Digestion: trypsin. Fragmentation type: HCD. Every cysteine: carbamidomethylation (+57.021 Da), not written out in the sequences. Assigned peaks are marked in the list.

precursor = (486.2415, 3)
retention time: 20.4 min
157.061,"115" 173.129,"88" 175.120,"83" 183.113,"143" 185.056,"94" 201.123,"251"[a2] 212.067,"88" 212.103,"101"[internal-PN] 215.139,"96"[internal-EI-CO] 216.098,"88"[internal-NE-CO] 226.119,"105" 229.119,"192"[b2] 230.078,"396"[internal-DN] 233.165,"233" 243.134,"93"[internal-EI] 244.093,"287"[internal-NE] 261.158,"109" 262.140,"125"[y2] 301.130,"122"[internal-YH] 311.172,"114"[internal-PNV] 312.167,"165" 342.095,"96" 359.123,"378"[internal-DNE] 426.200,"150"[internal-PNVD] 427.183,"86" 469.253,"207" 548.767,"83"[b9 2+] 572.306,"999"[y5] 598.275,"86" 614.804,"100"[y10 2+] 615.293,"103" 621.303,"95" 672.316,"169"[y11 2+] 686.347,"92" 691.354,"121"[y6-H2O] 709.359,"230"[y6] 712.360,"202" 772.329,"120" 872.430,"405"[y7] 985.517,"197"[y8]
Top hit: IDNEIYHPNVDK
Assignment confidence: secure, 99%
Could also be: none close
PTMs: none
Elemental formula: C64H97N17O22
Theoretical neutral mass: 1455.6994 Da
Stretches of unproven order: N3-E4, P8-N9, D11-K12